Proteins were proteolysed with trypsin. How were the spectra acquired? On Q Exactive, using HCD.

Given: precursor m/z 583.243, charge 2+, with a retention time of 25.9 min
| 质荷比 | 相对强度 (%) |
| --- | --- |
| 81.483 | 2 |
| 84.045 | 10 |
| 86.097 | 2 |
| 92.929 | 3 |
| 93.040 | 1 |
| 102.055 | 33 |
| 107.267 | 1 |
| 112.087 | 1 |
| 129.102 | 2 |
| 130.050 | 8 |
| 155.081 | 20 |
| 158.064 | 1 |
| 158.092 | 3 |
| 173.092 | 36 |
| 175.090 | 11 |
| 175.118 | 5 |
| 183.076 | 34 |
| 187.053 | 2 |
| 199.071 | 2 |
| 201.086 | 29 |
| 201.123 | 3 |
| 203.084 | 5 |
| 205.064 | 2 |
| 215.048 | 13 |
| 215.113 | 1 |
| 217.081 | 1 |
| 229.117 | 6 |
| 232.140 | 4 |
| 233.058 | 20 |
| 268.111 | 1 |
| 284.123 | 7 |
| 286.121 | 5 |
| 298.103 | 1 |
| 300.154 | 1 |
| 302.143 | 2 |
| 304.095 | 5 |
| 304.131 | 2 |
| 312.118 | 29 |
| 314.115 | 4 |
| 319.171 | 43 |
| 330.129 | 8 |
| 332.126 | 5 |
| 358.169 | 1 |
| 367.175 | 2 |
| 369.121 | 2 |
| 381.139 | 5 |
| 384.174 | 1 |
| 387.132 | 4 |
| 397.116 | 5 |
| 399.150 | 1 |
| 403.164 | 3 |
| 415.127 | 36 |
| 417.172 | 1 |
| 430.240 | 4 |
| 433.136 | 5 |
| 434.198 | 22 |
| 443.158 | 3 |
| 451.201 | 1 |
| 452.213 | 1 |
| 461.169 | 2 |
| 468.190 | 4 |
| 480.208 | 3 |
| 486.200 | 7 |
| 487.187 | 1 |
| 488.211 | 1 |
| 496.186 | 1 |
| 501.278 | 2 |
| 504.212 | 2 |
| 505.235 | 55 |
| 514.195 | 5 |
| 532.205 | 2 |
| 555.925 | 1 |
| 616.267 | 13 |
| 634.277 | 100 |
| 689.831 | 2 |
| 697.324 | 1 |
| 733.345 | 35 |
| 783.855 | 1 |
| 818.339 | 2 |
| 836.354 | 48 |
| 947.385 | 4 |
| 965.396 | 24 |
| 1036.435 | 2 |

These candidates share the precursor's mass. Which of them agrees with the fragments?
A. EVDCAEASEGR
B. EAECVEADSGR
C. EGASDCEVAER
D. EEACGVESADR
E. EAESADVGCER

The answer is EAECVEADSGR, option B. Compare the matched b and y ions: 4 for A, 15 for B, 2 for C, 7 for D and 6 for E.

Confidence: 99%
Marked peaks: 84.05 immonium E-H2O, 102.06 a(1), 112.09 immonium R-NH3, 158.09 y(1)-NH3, 173.09 a(2), 175.09 internal CV-CO, 175.12 y(1), 183.08 b(2)-H2O, 201.09 b(2), 201.12 internal VE-CO, 203.08 internal CV, 205.06 internal EC-CO, 215.05 internal EC-H2O, 215.11 y(2)-NH3, 229.12 internal VE, 232.14 y(2), 233.06 internal EC, 300.15 internal VEA, 302.14 y(3)-NH3, 304.10 internal AEC, 312.12 b(3)-H2O, 314.12 internal ECV-H2O, 319.17 y(3), 330.13 b(3), 332.13 internal ECV, 358.17 y(7)-H2O^2, 367.18 y(7)^2, 403.16 internal AECV, 415.13 b(4)-H2O, 417.17 y(4)-NH3, 433.14 b(4), 434.20 y(4), 461.17 internal ECVE, 488.21 y(5)-NH3, 504.21 a(5), 505.24 y(5), 514.20 b(5)-H2O, 532.21 b(5), 616.27 y(6)-H2O, 634.28 y(6), 733.35 y(7), 818.34 y(8)-H2O, 836.35 y(8), 947.39 y(9)-H2O, 965.40 y(9), 1036.44 y(10)